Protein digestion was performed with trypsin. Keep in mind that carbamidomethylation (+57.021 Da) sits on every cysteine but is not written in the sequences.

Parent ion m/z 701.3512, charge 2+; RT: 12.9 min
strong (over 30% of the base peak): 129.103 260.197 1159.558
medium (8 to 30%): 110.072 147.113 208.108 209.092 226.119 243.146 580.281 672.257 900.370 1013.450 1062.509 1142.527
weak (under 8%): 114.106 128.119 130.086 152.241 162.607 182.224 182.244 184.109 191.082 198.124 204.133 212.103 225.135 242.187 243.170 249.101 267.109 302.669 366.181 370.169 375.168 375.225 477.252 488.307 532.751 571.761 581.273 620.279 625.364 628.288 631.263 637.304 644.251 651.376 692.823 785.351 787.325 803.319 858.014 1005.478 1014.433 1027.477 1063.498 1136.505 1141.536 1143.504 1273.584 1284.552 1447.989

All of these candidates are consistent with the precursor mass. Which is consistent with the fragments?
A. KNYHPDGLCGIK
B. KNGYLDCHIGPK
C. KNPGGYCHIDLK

The peptide is KNPGGYCHIDLK (C). Looking at matched b and y ions, we get 11 for A, 7 for B and 15 for C.

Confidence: very high, 99%
Ion assignments: 147.113 y(1) | 260.197 y(2) | 375.225 y(3) | 488.307 y(4) | 625.364 y(5) | 1005.478 y(8) | 1062.509 y(9) | 1159.558 y(10) | 580.281 y(10)(2+) | 1273.584 y(11) | 637.304 y(11)(2+) | 243.146 b(2) | 1027.477 b(9) | 571.761 b(10)(2+) | 628.288 b(11)(2+) | 129.103 y(1)-H2O | 130.086 y(1)-NH3 | 242.187 y(2)-H2O | 243.170 y(2)-NH3 | 1141.536 y(10)-H2O | 225.135 b(2)-H2O | 226.119 b(2)-NH3 | 184.109 internal NP-CO | 212.103 internal NP | 366.181 internal HID | 375.168 internal PGGY | 672.257 internal PGGYCH | 110.072 immonium H